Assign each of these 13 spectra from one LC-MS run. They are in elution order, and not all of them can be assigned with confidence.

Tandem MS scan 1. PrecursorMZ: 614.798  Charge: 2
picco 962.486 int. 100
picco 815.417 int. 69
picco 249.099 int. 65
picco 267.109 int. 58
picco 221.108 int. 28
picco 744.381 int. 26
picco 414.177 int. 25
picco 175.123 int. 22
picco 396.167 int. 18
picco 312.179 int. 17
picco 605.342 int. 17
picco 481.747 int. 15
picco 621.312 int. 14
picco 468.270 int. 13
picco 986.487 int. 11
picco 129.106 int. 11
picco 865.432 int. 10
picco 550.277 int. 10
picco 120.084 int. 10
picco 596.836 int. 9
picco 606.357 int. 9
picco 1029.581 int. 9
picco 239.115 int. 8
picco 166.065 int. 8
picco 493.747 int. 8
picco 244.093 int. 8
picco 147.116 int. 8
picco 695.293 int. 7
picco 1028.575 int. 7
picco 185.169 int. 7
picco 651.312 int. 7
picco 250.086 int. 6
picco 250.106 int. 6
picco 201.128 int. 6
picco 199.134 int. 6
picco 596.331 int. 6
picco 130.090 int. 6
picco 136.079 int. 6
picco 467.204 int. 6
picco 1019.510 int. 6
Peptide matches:
- EHFAQ[+0.9840]FGHVR (99%)
Interpreted peaks: {"239.115": "a2", "249.099": "b2-H2O", "267.109": "b2", "396.167": "b3-H2O", "414.177": "b3", "467.204": "b4-H2O", "468.270": "y4", "481.747": "y8(2+)", "550.277": "y9(2+)", "744.381": "y6", "815.417": "y7", "962.486": "y8"}

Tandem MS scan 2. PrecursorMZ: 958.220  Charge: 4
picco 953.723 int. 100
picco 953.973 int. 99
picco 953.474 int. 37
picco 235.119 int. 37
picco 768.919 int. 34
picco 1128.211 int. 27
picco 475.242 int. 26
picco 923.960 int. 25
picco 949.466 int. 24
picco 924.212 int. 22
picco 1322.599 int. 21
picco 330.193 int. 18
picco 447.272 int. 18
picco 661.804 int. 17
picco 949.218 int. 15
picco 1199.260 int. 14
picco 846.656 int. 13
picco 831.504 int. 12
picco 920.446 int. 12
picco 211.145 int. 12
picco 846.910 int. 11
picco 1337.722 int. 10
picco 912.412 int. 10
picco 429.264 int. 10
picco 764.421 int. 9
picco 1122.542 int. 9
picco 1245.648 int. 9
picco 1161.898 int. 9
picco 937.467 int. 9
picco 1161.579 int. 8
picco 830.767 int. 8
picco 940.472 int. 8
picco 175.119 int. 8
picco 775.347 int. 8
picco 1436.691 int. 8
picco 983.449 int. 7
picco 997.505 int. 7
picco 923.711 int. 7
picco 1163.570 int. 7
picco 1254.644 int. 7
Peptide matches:
- HPLVPNQGDHSAHLPRPQQHFLPNQAHQGDHYR isolated at M+1 (25%)
- HPLVPN[+0.9840]QGDHSAHLPRPQQHFLPNQAHQGDHYR (25%)
- HPLVPNQ[+0.9840]GDHSAHLPRPQQHFLPNQAHQGDHYR (15%)
- HPLVPNQGDHSAHLPRPQQ[+0.9840]HFLPNQAHQGDHYR (10%)
Interpreted peaks (best match): {"175.119": "y1", "211.145": "int. PL", "235.119": "b2", "330.193": "b3-H2O", "429.264": "b4-H2O", "447.272": "b4", "475.242": "y3", "661.804": "y11(2+)", "775.347": "y6", "912.412": "y7", "923.711": "y32(4+)", "923.960": "y32(4+) isotope", "924.212": "y32(4+) 2nd isotope", "940.472": "b9-H2O", "953.474": "p-H2O(4+)", "953.723": "p-NH3(4+)", "953.973": "p-NH3(4+) isotope", "983.449": "y8", "1128.211": "y29(3+)", "1163.570": "y19(2+)", "1322.599": "y11"}

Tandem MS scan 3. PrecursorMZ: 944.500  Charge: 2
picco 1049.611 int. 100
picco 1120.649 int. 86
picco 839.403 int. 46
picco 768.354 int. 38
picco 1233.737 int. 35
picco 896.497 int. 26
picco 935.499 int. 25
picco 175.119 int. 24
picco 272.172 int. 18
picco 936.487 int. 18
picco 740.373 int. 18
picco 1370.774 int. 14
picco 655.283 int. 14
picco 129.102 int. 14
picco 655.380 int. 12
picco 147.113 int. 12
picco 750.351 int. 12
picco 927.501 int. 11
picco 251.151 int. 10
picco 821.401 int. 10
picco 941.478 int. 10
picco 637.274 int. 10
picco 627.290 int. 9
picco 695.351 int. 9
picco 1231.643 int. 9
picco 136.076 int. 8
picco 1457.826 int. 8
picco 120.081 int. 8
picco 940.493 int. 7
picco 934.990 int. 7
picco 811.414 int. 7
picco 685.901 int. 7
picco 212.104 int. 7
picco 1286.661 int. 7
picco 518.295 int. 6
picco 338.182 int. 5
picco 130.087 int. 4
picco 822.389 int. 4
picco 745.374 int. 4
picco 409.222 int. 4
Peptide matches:
- GSGQTSHLAPALLHTLER (90%)
Interpreted peaks: {"175.119": "y1", "251.151": "int. HL", "338.182": "int. SHL", "409.222": "int. SHLA", "518.295": "y4", "627.290": "a7", "637.274": "b7-H2O", "655.283": "b7", "685.901": "y12(2+)", "750.351": "b8-H2O", "839.403": "b9", "935.499": "p-H2O(2+)", "1049.611": "y9", "1120.649": "y10", "1233.737": "y11", "1457.826": "y13"}

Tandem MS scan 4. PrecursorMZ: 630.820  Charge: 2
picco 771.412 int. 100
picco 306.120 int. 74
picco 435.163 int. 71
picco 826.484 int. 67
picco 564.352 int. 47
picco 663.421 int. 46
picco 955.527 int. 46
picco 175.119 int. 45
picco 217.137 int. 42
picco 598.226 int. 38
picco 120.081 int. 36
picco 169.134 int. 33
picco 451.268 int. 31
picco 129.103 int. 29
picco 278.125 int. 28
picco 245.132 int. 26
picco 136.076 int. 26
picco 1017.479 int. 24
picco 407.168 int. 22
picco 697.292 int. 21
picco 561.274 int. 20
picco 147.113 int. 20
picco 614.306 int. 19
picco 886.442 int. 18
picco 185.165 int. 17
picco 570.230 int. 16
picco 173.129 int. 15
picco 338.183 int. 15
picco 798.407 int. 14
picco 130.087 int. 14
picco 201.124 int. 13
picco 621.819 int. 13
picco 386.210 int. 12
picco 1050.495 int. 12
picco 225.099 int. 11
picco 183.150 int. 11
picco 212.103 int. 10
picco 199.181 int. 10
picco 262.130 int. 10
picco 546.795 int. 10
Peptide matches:
- [-17.0265]-QGHEYVILYR (99%)
Interpreted peaks: {"136.076": "imm Y", "175.119": "y1", "278.125": "a3", "306.120": "b3", "338.183": "y2", "407.168": "a4", "435.163": "b4", "451.268": "y3", "546.795": "y8(2+)", "564.352": "y4", "570.230": "a5", "598.226": "b5", "621.819": "p-H2O(2+)", "663.421": "y5", "697.292": "b6", "826.484": "y6", "955.527": "y7"}

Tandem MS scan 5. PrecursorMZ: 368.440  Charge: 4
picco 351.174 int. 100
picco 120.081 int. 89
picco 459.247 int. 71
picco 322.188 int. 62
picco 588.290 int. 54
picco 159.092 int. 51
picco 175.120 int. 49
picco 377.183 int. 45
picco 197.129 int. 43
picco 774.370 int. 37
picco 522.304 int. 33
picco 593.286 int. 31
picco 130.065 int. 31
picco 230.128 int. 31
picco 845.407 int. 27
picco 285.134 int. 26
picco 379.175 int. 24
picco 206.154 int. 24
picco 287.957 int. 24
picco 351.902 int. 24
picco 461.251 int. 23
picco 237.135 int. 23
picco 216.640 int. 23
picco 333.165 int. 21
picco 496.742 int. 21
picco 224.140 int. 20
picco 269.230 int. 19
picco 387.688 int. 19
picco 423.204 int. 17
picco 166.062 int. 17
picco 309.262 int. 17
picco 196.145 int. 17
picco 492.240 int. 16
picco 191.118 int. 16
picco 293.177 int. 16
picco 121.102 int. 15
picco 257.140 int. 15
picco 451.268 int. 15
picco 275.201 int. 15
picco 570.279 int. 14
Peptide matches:
- QLVHFAWEHFR isolated at M+1 (90%)
Interpreted peaks: {"120.081": "imm F", "159.092": "imm W", "175.120": "y1", "224.140": "b2-H2O", "230.128": "y3(2+)", "237.135": "int. VH", "257.140": "int. HF-CO", "285.134": "int. HF", "322.188": "y2", "377.183": "y8(3+)", "379.175": "y5-NH3(2+)", "387.688": "y5(2+)", "423.204": "y6(2+)", "459.247": "y3", "461.251": "b4-NH3", "496.742": "y7(2+)", "570.279": "y4-H2O", "588.290": "y4", "774.370": "y5", "845.407": "y6"}

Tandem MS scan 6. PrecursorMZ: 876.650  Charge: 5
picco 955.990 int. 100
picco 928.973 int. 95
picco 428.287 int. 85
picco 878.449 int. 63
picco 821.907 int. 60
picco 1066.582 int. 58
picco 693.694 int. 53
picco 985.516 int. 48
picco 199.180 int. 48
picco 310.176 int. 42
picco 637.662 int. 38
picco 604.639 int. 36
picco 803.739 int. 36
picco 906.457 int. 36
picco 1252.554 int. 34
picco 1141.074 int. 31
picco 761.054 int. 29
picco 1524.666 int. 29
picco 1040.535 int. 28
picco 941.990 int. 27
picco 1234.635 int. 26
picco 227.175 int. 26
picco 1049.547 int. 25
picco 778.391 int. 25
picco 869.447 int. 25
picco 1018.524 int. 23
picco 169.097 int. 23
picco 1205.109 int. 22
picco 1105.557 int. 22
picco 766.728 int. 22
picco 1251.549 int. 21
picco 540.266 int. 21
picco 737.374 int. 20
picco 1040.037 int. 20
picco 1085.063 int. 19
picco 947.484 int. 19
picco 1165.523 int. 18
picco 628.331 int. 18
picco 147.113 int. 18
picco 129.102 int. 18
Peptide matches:
- TGSAPHLTHHTLHNIHGVPAMAQLTLSSLAEHHEVLTEYK isolated at M+1 (90%)
Interpreted peaks: {"129.102": "y1-H2O", "147.113": "y1", "169.097": "int. AP", "310.176": "y2", "540.266": "y4", "604.639": "b17(3+)", "637.662": "b18(3+)", "693.694": "b20(3+)", "737.374": "b21(3+)", "761.054": "b22(3+)", "778.391": "y13(2+)", "803.739": "b23(3+)", "821.907": "y14(2+)", "878.449": "y15(2+)", "906.457": "b17(2+)", "928.973": "y16(2+)", "947.484": "b18-NH3(2+)", "955.990": "b18(2+)", "985.516": "y17(2+)", "1018.524": "y8", "1040.037": "b20(2+)", "1040.535": "y18-H2O(2+)", "1049.547": "y18(2+)", "1085.063": "y19(2+)", "1105.557": "b21(2+)", "1141.074": "b22(2+)", "1205.109": "b23(2+)", "1234.635": "y22(2+)"}

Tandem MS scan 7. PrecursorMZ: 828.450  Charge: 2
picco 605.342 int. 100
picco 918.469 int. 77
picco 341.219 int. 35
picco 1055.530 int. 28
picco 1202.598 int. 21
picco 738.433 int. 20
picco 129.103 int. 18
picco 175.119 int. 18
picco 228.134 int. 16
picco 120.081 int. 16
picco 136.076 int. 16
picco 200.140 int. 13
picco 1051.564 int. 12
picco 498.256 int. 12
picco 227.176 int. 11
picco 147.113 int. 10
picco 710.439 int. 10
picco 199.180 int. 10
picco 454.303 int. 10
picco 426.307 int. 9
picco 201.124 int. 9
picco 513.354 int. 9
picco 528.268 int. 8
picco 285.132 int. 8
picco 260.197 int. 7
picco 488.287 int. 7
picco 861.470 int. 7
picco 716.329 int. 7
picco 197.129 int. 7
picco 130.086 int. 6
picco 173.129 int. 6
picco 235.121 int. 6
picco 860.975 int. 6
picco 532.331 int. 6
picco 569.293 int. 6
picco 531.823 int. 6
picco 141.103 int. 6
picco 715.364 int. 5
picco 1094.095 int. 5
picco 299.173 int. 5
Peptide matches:
- LLNIFHPTDPVAYR (99%)
Interpreted peaks: {"120.081": "imm F", "136.076": "imm Y", "175.119": "y1", "197.129": "int. PV", "199.180": "a2", "200.140": "int. LN-CO", "227.176": "b2", "228.134": "int. LN", "235.121": "int. HP", "341.219": "b3", "426.307": "a4", "454.303": "b4", "488.287": "int. LNIF", "528.268": "y9(2+)", "605.342": "y5", "710.439": "a6", "715.364": "y12(2+)", "738.433": "b6", "918.469": "y8", "1051.564": "b9", "1055.530": "y9", "1202.598": "y10"}

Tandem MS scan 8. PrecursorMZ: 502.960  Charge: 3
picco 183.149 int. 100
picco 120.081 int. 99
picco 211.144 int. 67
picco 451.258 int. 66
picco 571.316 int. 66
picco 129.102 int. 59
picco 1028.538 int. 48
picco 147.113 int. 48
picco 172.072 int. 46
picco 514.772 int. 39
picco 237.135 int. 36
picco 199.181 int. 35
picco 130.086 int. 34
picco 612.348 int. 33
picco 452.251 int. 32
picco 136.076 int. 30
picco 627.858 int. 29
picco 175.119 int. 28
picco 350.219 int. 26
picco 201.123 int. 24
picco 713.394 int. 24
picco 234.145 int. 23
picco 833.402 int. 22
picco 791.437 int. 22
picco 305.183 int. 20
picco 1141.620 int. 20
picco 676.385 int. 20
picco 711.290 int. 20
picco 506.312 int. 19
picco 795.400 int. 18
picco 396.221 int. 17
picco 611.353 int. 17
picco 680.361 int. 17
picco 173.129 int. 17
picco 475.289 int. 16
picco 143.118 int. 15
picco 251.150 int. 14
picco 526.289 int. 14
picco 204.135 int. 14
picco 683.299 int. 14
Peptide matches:
- [+42.0106]-IPLLSDLTHQISK (90%)
Interpreted peaks: {"129.102": "y1-H2O", "130.086": "y1-NH3", "147.113": "y1", "234.145": "y2", "451.258": "y12(3+)", "475.289": "y4", "514.772": "y9(2+)", "526.289": "int. PLLSD", "571.316": "y10(2+)", "612.348": "y5", "627.858": "y11(2+)", "676.385": "y12(2+)", "713.394": "y6", "1028.538": "y9", "1141.620": "y10"}

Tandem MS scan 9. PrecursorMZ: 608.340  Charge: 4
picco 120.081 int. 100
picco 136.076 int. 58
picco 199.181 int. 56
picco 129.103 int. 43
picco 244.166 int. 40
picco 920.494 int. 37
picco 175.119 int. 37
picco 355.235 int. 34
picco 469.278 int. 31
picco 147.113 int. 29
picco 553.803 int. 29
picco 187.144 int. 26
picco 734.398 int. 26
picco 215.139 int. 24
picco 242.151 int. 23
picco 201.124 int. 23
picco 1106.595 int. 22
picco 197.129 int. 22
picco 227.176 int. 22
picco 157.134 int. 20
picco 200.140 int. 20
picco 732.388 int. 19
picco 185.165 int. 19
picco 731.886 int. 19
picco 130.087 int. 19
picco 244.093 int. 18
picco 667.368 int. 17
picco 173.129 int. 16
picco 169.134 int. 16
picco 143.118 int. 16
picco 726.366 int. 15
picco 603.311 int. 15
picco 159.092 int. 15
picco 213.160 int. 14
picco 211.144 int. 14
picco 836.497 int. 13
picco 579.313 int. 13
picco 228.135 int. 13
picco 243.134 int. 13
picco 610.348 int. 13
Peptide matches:
- LLQLPSTTIENISVSVHQPQPK isolated at M+1 (90%)
Interpreted peaks: {"129.103": "y1-H2O", "130.087": "y1-NH3", "147.113": "y1", "199.181": "a2", "227.176": "b2", "244.166": "y2", "355.235": "b3", "469.278": "y4", "553.803": "y10(2+)", "610.348": "y11(2+)", "667.368": "y12(2+)", "731.886": "y13(2+)", "732.388": "y13(2+) isotope", "734.398": "y6", "836.497": "b8-H2O", "920.494": "y8", "1106.595": "y10"}

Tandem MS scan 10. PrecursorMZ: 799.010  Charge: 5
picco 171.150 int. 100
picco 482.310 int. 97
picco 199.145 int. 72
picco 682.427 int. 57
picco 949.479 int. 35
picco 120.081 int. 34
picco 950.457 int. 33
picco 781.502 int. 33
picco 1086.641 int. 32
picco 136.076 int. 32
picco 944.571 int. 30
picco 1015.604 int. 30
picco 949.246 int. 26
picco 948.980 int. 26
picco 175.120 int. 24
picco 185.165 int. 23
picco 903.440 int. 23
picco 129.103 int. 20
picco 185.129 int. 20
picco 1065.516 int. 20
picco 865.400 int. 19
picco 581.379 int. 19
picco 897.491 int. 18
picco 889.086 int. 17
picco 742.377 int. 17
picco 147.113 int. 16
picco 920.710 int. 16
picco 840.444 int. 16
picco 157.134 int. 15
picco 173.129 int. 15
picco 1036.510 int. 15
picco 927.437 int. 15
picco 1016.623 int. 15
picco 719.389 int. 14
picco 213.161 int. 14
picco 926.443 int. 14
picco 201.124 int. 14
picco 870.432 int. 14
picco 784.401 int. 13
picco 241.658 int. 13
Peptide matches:
- VVLAETTTAHATLTGLHYYHQDWSHAAAYVTVPPLR isolated at M+1 (85%)
- VVLAETTTAHATLTGLHYYHQ[+0.9840]DWSHAAAYVTVPPLR (5%)
Deamidation and a 13C precursor both add about 1 Da.
Interpreted peaks (best match): {"136.076": "imm Y", "157.134": "int. LA-CO", "171.150": "a2", "173.129": "int. VT-CO", "175.120": "y1", "185.129": "int. LA", "185.165": "int. VL-CO", "199.145": "b2", "201.124": "int. VT", "213.161": "int. VL", "241.658": "y4(2+)", "482.310": "y4", "581.379": "y5", "682.427": "y6", "781.502": "y7", "870.432": "b23(3+)", "944.571": "y8", "1015.604": "y9", "1086.641": "y10"}

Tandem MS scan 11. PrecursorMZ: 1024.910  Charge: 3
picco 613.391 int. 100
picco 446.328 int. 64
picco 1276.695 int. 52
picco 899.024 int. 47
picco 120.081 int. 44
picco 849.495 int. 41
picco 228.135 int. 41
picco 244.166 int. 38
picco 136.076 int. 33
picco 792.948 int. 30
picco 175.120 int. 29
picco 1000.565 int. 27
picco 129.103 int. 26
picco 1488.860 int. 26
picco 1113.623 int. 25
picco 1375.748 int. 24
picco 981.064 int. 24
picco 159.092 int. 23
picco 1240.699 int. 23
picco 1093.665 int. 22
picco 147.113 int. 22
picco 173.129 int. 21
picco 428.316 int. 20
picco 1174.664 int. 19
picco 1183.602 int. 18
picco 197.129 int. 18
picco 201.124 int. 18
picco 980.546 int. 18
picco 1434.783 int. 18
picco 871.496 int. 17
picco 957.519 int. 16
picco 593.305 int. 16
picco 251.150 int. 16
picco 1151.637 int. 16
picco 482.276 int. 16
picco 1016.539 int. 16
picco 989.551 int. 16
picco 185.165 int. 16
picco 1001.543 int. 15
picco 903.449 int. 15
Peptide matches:
- VQIHDTRPVKPELALVYIEYLLTHPK (90%)
Interpreted peaks: {"129.103": "y1-H2O", "136.076": "imm Y", "147.113": "y1", "197.129": "int. PV", "228.135": "b2", "244.166": "y2", "251.150": "int. IH", "482.276": "y4", "593.305": "b5", "792.948": "b14(2+)", "849.495": "b15(2+)", "871.496": "y7", "899.024": "b16(2+)", "980.546": "b17(2+)", "1000.565": "y8", "1113.623": "y9", "1174.664": "b10", "1240.699": "y21(2+)", "1276.695": "y10", "1375.748": "y11", "1488.860": "y12"}

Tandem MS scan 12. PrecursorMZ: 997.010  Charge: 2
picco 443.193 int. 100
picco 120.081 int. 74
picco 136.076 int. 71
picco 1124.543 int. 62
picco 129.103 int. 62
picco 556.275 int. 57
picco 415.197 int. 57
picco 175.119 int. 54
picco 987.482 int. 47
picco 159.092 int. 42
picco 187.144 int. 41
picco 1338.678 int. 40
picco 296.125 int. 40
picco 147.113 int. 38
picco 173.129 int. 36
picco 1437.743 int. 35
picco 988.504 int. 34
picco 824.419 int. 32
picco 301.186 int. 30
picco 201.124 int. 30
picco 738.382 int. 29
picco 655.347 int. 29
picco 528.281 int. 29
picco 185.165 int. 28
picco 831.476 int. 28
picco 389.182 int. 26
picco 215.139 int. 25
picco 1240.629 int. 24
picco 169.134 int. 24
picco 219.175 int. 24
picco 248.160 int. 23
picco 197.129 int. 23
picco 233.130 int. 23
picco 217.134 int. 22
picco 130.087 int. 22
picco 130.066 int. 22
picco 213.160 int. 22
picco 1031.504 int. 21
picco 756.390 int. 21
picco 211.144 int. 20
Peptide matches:
- [-17.0265]-QSPFLVTLHYAFQTETK (99%)
Interpreted peaks: {"120.081": "imm F", "129.103": "y1-H2O", "130.087": "y1-NH3", "136.076": "imm Y", "147.113": "y1", "173.129": "int. VT-CO", "185.165": "int. LV-CO", "187.144": "int. TL-CO", "197.129": "int. TL-H2O", "201.124": "int. VT", "213.160": "int. LV", "215.139": "int. TL", "248.160": "y2", "296.125": "b3", "415.197": "a4", "443.193": "b4", "528.281": "a5", "556.275": "b5", "655.347": "b6", "738.382": "b7-H2O", "756.390": "b7", "824.419": "y7", "987.482": "y8", "988.504": "p-NH3(2+)", "1124.543": "y9", "1240.629": "b11", "1338.678": "y11", "1437.743": "y12"}

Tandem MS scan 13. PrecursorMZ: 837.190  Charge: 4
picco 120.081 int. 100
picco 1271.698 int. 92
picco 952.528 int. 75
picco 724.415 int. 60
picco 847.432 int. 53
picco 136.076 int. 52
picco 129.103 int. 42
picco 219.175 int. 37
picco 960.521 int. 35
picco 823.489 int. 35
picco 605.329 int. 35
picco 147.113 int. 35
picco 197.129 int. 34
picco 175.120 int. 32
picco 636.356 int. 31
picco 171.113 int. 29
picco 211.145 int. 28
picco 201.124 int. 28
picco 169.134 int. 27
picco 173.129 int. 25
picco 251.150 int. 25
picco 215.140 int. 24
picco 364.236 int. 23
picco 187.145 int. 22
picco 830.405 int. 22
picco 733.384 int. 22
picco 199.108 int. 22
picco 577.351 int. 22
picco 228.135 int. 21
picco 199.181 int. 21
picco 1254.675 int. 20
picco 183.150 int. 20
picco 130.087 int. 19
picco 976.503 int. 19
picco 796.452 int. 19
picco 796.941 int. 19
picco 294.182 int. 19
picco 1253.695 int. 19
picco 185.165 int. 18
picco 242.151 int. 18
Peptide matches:
- LHLVNFVEPVGLN[+0.9840]YSMFIPTLLNQGTTAQK (80%)
- LHLVNFVEPVGLNYSMFIPTLLNQGTTAQK isolated at M+1 (10%)
Deamidation and a 13C precursor both add about 1 Da.
Interpreted peaks (best match): {"120.081": "imm F", "129.103": "y1-H2O", "130.087": "y1-NH3", "136.076": "imm Y", "147.113": "y1", "169.134": "int. PV-CO", "171.113": "int. GL", "183.150": "int. IP-CO", "187.145": "int. TL-CO", "197.129": "int. PV", "199.108": "int. PT", "211.145": "int. IP", "215.140": "int. TL", "228.135": "int. LN", "251.150": "b2", "364.236": "b3", "577.351": "b5", "605.329": "y6", "636.356": "y12(2+)", "724.415": "b6", "733.384": "y7", "823.489": "b7", "830.405": "y8-NH3", "847.432": "y8", "952.528": "b8", "960.521": "y9", "1253.695": "y12-H2O", "1254.675": "y12-NH3", "1271.698": "y12"}

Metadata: Species of origin: Homo sapiens. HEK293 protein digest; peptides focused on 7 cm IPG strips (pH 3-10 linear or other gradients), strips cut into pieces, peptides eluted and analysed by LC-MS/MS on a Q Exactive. Experimental condition: run type: fraction series; strain: HEK293; material: cells; dose: 250 µg peptide; fraction: 06. Proteins were subjected to digestion with trypsin. Fragmentation mode: HCD.